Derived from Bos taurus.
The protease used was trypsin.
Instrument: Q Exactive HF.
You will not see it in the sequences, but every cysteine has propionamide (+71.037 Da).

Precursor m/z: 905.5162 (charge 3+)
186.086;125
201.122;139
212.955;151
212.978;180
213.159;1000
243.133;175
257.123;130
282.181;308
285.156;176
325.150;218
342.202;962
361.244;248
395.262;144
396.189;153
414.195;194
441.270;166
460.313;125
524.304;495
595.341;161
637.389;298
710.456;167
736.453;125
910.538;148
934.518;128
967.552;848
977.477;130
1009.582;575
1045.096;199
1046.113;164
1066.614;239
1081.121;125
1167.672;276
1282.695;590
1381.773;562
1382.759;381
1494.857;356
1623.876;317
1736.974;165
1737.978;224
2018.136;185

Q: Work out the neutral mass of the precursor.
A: Computed: 2713.527 Da. Method: (m/z − 1.00728) × 3.

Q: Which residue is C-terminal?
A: K (lysine).

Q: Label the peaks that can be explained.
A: 361.244 -> y3 +TLK; 460.313 -> y4 +V; 710.456 -> y6 +HL; 910.538 -> y8 +AE; 967.552 -> y9 +G; 1066.614 -> y10 +V; 1167.672 -> y11 +T; 1282.695 -> y12 +D; 1381.773 -> y13 +V; 1494.857 -> y14 +I; 1623.876 -> y15 +E; 1736.974 -> y16 +L; 2018.136 -> y19 +PAL; 1009.582 -> y19++; 1045.096 -> y20++ +A; 213.159 -> b2 +VI; 342.202 -> b3 +E; 441.270 -> b4 +V; 186.086 -> NA internal; 201.122 -> TV internal; 243.133 -> IE internal; 257.123 -> NAA internal; 282.181 -> PAL internal; 285.156 -> VNA internal; 395.262 -> PALL internal; 414.195 -> EVNA internal; 524.304 -> PALLE internal; 637.389 -> PALLEI internal; 1737.978 -> y16 M+1

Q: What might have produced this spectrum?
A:
1. VIEVNAAPALLEIVDTVGAEHLVTLK 99%